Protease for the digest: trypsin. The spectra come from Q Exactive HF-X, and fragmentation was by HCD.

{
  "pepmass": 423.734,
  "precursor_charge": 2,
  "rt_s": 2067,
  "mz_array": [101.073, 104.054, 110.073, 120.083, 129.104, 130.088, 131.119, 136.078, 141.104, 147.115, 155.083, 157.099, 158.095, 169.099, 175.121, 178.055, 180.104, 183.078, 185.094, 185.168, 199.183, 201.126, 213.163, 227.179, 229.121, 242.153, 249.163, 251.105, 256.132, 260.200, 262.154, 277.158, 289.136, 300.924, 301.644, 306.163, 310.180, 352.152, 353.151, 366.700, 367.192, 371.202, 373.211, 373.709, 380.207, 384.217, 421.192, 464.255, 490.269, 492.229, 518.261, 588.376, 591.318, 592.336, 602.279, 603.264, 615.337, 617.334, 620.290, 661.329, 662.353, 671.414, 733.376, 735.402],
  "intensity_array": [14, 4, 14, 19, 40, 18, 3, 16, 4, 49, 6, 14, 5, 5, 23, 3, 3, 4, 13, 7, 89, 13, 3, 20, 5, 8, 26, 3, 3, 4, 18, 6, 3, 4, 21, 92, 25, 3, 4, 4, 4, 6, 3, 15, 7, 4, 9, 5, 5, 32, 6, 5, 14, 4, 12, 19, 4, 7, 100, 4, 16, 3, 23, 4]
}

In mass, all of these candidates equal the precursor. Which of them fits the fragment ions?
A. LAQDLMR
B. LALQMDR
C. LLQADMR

LLQADMR, choice C. Matched ions (b and y): 4 for A, 4 for B and 8 for C.

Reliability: 0.99
Annotation:
mz,ion
101.073,immonium Q
104.054,immonium M
158.095,y1-NH3
175.121,y1
199.183,a2
227.179,b2
242.153,internal-LQ
289.136,y2-NH3
301.644,y5-H2O 2+
306.163,y2
367.192,y6 2+
421.192,y3
492.229,y4
602.279,y5-H2O
603.264,y5-NH3
620.290,y5
733.376,y6